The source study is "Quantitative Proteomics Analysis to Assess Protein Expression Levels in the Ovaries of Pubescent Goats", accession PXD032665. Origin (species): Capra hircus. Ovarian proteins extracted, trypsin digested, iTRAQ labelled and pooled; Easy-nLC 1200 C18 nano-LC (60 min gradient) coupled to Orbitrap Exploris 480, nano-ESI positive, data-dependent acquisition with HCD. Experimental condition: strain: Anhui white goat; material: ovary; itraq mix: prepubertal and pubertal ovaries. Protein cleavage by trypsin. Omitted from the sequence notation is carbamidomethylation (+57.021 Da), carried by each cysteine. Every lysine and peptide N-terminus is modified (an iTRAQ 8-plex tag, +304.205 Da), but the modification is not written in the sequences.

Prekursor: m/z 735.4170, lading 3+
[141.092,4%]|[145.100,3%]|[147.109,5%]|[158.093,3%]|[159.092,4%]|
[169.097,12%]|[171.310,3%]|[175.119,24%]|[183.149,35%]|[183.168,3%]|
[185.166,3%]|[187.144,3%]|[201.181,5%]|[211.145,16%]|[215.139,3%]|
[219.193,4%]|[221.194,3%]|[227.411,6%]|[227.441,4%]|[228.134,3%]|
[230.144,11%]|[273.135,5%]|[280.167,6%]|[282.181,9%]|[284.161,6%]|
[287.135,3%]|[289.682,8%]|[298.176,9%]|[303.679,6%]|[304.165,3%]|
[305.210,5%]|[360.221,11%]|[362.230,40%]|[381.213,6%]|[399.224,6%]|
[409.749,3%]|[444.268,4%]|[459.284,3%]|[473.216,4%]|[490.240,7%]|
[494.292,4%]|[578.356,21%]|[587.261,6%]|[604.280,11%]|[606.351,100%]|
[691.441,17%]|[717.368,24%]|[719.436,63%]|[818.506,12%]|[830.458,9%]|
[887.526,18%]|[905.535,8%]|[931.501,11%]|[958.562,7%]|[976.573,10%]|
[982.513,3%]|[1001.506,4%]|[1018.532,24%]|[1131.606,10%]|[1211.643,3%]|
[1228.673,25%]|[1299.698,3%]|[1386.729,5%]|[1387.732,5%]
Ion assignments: 175.119 -> y1 | 304.165 -> y2 | 490.240 -> y3 | 604.280 -> y4 | 717.368 -> y5 | 830.458 -> y6 | 931.501 -> y7 | 1018.532 -> y8 | 1131.606 -> y9 | 1228.673 -> y10 | 1299.698 -> y11 | 1386.729 -> y12 | 362.230 -> b1 | 459.284 -> b2 | 606.351 -> b3 | 719.436 -> b4 | 818.506 -> b5 | 905.535 -> b6 | 976.573 -> b7 | 158.093 -> y1-NH3 | 287.135 -> y2-NH3 | 473.216 -> y3-NH3 | 587.261 -> y4-NH3 | 1001.506 -> y8-NH3 | 1211.643 -> y10-NH3 | 887.526 -> b6-H2O | 958.562 -> b7-H2O | 578.356 -> a3 | 691.441 -> a4 | 169.097 -> int AP | 183.149 -> int PL-CO | 187.144 -> int TI-CO | 211.145 -> int PL | 215.139 -> int TI | 228.134 -> int IN | 280.167 -> int PLS-H2O | 282.181 -> int APL | 298.176 -> int PLS | 399.224 -> int PLST | 159.092 -> Imm-W | 305.210 -> cleaved tag | 1387.732 -> y12 isotope
First choice: GPFLVSAPLSTIINWER
Match probability: 99%
Modifications: only the fixed ones
Formula: C96[13C]7H162N25[15N]O27
Mass error: -0.7 ppm
Observed mass: 2203.229 Da